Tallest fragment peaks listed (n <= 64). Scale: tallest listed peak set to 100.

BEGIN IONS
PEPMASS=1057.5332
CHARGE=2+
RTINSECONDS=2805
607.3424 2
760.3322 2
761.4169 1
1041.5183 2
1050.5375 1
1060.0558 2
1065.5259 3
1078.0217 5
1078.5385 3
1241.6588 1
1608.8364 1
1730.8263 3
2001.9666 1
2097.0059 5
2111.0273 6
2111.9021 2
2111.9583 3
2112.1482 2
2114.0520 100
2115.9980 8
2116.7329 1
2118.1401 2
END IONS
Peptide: MDDKGNVISITGFEPVYTK
How sure: about even, 60%
Interpreted peaks:
y(5)+: 607.3424
y(9)+: 1041.5183
y(11)+: 1241.6588
b(7)+: 760.3322
prec+: 2114.0520

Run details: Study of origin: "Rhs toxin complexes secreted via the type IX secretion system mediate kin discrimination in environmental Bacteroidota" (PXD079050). Sample from Chryseobacterium nematophagum. The study asks how Rhs toxin complexes (RtnA, RtnB, RtnC) of Chryseobacterium nematophagum are secreted and whether secretion depends on the type IX secretion system. Culture supernatant proteins (secretomes) from wild type and a T9SS mutant were compared by label-free proteomics, three replicates each. Conditions of this sample: material: culture supernatant (secreted proteins); time: overnight culture; extract: TCA precipitation. The proteins were cleaved with trypsin. These spectra were measured on timsTOF HT.